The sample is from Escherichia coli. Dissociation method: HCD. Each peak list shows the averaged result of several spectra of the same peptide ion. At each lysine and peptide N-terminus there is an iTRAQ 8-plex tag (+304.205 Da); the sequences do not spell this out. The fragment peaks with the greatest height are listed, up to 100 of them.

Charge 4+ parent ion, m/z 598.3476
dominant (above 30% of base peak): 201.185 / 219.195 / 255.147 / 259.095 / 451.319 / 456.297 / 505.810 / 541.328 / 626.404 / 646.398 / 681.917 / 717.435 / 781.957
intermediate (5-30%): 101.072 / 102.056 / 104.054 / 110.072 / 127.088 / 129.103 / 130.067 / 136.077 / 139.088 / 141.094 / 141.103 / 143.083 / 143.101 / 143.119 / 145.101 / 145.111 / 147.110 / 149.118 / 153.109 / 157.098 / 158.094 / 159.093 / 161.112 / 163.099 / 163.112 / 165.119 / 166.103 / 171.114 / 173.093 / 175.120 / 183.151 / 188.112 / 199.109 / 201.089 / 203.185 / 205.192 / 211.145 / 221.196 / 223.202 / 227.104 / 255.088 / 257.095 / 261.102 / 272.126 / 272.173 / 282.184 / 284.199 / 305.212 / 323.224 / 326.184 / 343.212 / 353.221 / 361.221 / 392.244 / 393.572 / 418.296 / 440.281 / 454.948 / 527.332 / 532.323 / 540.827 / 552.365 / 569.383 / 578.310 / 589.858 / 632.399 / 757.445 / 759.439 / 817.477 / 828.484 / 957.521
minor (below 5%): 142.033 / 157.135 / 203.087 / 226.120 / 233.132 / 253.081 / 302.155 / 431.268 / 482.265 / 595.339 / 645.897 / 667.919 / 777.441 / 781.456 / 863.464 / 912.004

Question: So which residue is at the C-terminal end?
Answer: The residue is arginine (R).

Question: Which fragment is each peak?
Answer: [(102.056, "Imm-E"), (104.054, "Imm-M"), (143.083, "int AA"), (143.119, "int GI-CO"), (158.094, "y1-NH3"), (171.114, "int GI"), (173.093, "int AE-CO"), (175.120, "y1"), (183.151, "int PL-CO"), (201.089, "int AE"), (203.087, "int AM"), (211.145, "int PL"), (255.147, "y2-NH3"), (272.126, "int AAE"), (272.173, "y2"), (282.184, "int APL"), (284.199, "int GII"), (302.155, "int MGI"), (305.212, "tag ion"), (326.184, "y3-NH3"), (343.212, "y3"), (353.221, "int APLA"), (392.244, "b1"), (456.297, "y4"), (482.265, "int PLAAE"), (505.810, "b4^2+"), (532.323, "b5-H2O^2+"), (541.328, "b5^2+"), (569.383, "y5"), (578.310, "b3"), (589.858, "b6^2+"), (626.404, "y6"), (646.398, "b7^2+"), (681.917, "b8^2+"), (717.435, "b9^2+"), (757.445, "y7"), (781.957, "b10^2+"), (817.477, "b11^2+"), (828.484, "y8"), (957.521, "y9")]

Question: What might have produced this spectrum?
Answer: SADKAPLAAEAMGIIAPR (99%)

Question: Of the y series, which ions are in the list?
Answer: y1, y2, y3, y4, y5, y6, y7, y8 and y9.

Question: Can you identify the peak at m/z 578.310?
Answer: The signal at m/z 578.310 corresponds to b3, namely the first 3 residues (SAD), charge 1+.